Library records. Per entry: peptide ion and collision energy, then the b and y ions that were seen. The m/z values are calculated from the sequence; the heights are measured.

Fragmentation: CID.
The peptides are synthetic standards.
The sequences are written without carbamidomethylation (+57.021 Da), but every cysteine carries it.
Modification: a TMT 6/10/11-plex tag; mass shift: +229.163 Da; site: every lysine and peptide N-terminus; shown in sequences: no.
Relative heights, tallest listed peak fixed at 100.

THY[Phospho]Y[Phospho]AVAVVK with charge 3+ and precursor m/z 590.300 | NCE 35
<pre>
287.710, 2 y3++
331.218, 2 b1
376.276, 51 y1
468.277, 4 b2
475.344, 62 y2
477.672, 6 b4++
513.190, 40 b5++
529.796, 3 y7++
562.724, 100 b6++
574.413, 38 y3
598.243, 51 b7++
645.450, 24 y4
647.777, 61 b8++
697.311, 23 b9++
744.518, 3 y5
1025.373, 4 b5
1195.479, 2 b7
</pre>

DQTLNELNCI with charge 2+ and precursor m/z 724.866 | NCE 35
<pre>
292.133, 14 y2
345.197, 10 b1
406.175, 21 y3
473.256, 10 b2
519.260, 13 y4
574.303, 16 b3
648.302, 14 y5
687.387, 100 b4
762.345, 25 y6
801.430, 22 b5
875.429, 6 y7
930.473, 38 b6
976.477, 5 y8
1043.557, 57 b7
1104.535, 2 y9
1157.600, 37 b8
</pre>

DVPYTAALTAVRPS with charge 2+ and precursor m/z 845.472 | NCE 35
<pre>
345.197, 42 b1
359.204, 1 y3
443.261, 2 y9++
444.266, 28 b2
458.272, 1 y4
529.309, 3 y5
541.318, 3 b3
630.357, 4 y6
704.382, 5 b4
743.441, 7 y7
744.425, 50 b12++
792.951, 10 b13++
805.429, 7 b5
814.478, 21 y8
876.466, 8 b6
885.515, 6 y9
947.504, 10 b7
986.563, 7 y10
1060.588, 6 b8
1149.626, 4 y11
1161.635, 4 b9
1232.672, 2 b10
1246.679, 100 y12
1331.741, 4 b11
1345.747, 16 y13
</pre>

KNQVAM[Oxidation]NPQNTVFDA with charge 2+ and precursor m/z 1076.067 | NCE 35
<pre>
587.428, 8 b1
630.860, 10 b7++
679.387, 2 b8++
701.471, 6 b2
743.416, 13 b9++
800.438, 35 b10++
829.530, 21 b3
850.961, 23 b11++
891.421, 77 y8
900.496, 52 b12++
928.598, 31 b4
974.030, 23 b13++
999.635, 100 b5
1005.464, 4 y9
1031.543, 73 b14++
1146.671, 15 b6
1223.536, 2 y11
1260.714, 46 b7
1485.825, 6 b9
</pre>

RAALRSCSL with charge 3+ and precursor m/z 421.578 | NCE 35
<pre>
132.102, 6 y1
193.639, 7 b1++
219.134, 6 y2
229.158, 3 b2++
264.676, 3 b3++
311.652, 4 y5++
321.218, 32 b4++
368.195, 6 y6++
379.165, 10 y3
386.271, 13 b1
399.269, 19 b5++
403.713, 100 y7++
439.232, 7 y8++
442.785, 19 b6++
457.308, 3 b2
466.197, 2 y4
522.800, 15 b7++
528.346, 1 b3
566.316, 57 b8++
622.298, 19 y5
641.430, 15 b4
735.382, 2 y6
806.419, 2 y7
877.456, 2 y8
</pre>

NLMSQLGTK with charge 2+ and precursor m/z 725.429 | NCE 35
<pre>
344.213, 53 b1
376.276, 36 y1
457.297, 61 b2
477.323, 21 y2
534.345, 98 y3
588.338, 69 b3
647.429, 71 y4
675.370, 29 b4
775.488, 28 y5
803.428, 62 b5
862.520, 100 y6
916.512, 66 b6
973.534, 26 b7
993.560, 90 y7
1074.582, 25 b8
1106.644, 42 y8
</pre>

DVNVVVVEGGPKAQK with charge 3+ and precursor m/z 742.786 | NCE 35
<pre>
345.197, 26 b1
376.276, 21 y1
444.266, 11 b2
504.334, 11 y2
515.345, 41 y5++
543.855, 45 y6++
558.308, 38 b3
572.366, 100 y7++
575.371, 17 y3
636.887, 33 y8++
657.377, 61 b4
686.422, 45 y9++
735.956, 26 y10++
756.445, 55 b5
785.490, 44 y11++
826.493, 23 b12++
835.024, 15 y12++
855.514, 44 b6
862.011, 23 b13++
892.046, 44 y13++
926.041, 26 b14++
932.629, 11 y4
941.580, 38 y14++
954.582, 32 b7
1029.682, 12 y5
1083.625, 35 b8
1086.703, 12 y6
1140.646, 8 b9
1143.725, 23 y7
1197.668, 6 b10
1272.768, 14 y8
1371.836, 11 y9
1470.904, 5 y10
</pre>

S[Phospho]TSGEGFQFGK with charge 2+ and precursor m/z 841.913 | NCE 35
<pre>
376.276, 49 y1
397.169, 15 b1
428.250, 5 y5++
433.297, 26 y2
456.761, 3 y6++
498.216, 3 b2
549.793, 6 y8++
580.366, 45 y3
585.248, 9 b3
593.309, 2 y9++
642.270, 7 b4
643.833, 6 y10++
708.424, 23 y4
771.312, 57 b5
828.334, 8 b6
855.493, 16 y5
912.514, 100 y6
975.402, 15 b7
1041.557, 16 y7
1098.578, 37 y8
1103.461, 19 b8
1185.610, 22 y9
1250.529, 14 b9
1286.658, 38 y10
1307.551, 13 b10
</pre>

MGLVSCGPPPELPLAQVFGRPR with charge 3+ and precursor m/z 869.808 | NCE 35
<pre>
272.172, 5 y2
316.685, 2 y5++
361.211, 13 b1
366.219, 2 y6++
418.232, 18 b2
428.273, 1 y3
430.248, 4 y7++
465.767, 3 y8++
485.294, 3 y4
522.309, 2 y9++
531.316, 58 b3
570.835, 35 y10++
627.378, 88 y11++
630.385, 56 b4
632.363, 11 y5
691.899, 43 y12++
717.417, 25 b5
731.431, 10 y6
740.425, 10 y13++
788.952, 16 y14++
837.478, 62 y15++
859.490, 11 y7
877.447, 15 b6
930.527, 9 y8
934.469, 82 b7
946.004, 29 y17++
989.520, 100 y18++
1031.521, 18 b8
1039.054, 58 y19++
1043.611, 5 y9
1095.596, 15 y20++
1124.107, 77 y21++
1128.574, 4 b9
1140.664, 31 y10
1168.626, 29 b20++
1217.153, 10 b21++
1225.627, 42 b10
1253.748, 8 y11
1354.670, 23 b11
1382.790, 2 y12
1467.754, 15 b12
1479.843, 6 y13
1576.896, 5 y14
</pre>